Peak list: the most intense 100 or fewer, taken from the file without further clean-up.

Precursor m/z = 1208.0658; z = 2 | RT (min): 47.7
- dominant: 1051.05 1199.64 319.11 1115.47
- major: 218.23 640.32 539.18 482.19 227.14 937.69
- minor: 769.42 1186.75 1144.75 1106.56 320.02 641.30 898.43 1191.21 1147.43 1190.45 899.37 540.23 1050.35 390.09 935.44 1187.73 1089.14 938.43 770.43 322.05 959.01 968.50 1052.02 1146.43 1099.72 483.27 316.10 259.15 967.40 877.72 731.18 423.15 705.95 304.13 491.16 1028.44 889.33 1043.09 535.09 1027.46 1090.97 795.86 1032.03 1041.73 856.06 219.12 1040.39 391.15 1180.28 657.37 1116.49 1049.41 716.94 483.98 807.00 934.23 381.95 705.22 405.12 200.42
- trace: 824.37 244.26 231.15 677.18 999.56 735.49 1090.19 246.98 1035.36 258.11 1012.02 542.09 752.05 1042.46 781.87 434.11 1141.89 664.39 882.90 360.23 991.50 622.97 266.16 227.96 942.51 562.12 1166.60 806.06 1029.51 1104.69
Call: GEEPEYTALRELEEETGYTAK
Estimated confidence: 99%
Other contenders: -
Theoretical neutral mass: 2414.1125 Da
Error: +1.9 ppm
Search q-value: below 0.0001
From protein: ADP-ribose pyrophosphatase (nudF, P54570)
Protein positions: 82-102
Neutral mass: 2414.117 Da
Order not shown by the fragments: G1-E2, P4-E5, T7-R10, E11-L12, A20-K21
Fragment annotation: 218.23 y2+, 319.11 y3+, 482.19 y4+, 539.18 y5+, 640.32 y6+, 769.42 y7+, 898.43 y8+, 1027.46 y9+, 937.69 y16++, 1050.35 y18++, 1115.47 y19++, 316.10 b3+, 542.09 b5+, 705.22 b6+, 1146.43 b10+, 1099.72 b19++, 677.18 a6+, 483.27 y4+ isotope, 540.23 y5+ isotope, 641.30 y6+ isotope, 770.43 y7+ isotope

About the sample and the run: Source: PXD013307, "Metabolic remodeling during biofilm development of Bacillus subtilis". The sample was taken from Bacillus subtilis subsp. subtilis NCIB 3610 = ATCC 6051 = DSM 10. Experimental condition: strain: NCIB 3610; material: pellicle biofilm cells; time: 32 h. Peptides were generated by digestion with trypsin. Fragmented using HCD. Fragment tolerance: 0.5 m/z.